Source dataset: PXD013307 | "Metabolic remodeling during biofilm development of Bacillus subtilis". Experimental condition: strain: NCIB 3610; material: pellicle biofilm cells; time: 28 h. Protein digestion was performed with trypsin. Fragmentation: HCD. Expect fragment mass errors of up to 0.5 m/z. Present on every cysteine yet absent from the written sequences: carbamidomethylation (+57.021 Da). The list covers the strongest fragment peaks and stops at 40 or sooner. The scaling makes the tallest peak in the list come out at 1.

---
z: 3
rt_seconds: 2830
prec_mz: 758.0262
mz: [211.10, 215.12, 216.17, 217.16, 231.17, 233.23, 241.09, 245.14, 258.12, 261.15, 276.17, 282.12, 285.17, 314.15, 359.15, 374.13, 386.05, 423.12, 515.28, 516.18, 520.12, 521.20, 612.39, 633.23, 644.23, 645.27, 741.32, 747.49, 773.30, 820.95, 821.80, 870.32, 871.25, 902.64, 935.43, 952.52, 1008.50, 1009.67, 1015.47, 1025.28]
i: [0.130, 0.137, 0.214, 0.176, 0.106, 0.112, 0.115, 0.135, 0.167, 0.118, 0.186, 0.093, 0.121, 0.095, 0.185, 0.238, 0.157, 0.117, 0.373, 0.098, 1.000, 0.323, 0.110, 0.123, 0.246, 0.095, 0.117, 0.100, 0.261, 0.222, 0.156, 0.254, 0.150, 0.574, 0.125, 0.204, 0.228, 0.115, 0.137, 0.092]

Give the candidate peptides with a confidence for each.
TSNTEVFSKDDMFHIPFEK - 0.99

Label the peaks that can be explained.
276.17 = y2, 423.12 = y3, 520.12 = y4, 633.23 = y5, 747.49 = y12 2+, 820.95 = y13 2+, 870.32 = y14 2+, 935.43 = y15 2+, 515.28 = b5-H2O, 386.05 = b4-H2O or y6 2+, 516.18 = b5-H2O iso1, 521.20 = y4 iso1

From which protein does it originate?
Putative toxin YopC (yopC, O31935), residues 192 to 210.

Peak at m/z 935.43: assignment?
m/z 935.43 is identified as y15 2+, representing the last 15 residues (EVFSKDDMFHIPFEK), charge 2+.

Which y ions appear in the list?
y2, y3, y4, y5, y12, y13, y14 and y15.